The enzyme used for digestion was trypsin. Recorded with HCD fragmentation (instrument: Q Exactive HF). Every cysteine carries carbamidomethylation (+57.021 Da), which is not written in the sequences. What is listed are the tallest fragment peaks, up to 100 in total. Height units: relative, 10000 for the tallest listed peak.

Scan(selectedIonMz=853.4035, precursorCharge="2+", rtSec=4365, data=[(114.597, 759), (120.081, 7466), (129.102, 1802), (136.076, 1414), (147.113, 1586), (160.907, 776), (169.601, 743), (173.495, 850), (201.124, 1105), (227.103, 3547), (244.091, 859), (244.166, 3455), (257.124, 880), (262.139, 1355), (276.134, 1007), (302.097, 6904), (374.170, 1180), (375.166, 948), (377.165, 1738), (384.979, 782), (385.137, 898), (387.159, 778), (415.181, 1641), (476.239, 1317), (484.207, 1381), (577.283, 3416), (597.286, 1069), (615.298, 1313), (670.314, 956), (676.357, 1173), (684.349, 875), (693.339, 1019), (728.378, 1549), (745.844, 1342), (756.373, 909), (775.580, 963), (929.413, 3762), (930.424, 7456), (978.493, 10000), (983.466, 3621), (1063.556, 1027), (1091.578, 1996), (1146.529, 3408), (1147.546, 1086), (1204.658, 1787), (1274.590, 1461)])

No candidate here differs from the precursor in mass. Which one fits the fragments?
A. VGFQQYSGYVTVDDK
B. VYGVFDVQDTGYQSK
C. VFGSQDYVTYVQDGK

The peptide is VGFQQYSGYVTVDDK (A). The number of matched b and y ions is 9 for A, 1 for B and 1 for C.

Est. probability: 0.99
Labelled peaks: 120.081 immonium F, 983.466 y9, 577.283 y5, 1146.529 y10, 129.102 a2, 377.165 y3, 147.113 y1, 1274.590 y11, 136.076 immonium Y, 262.139 y2, 476.239 y4, 676.357 y6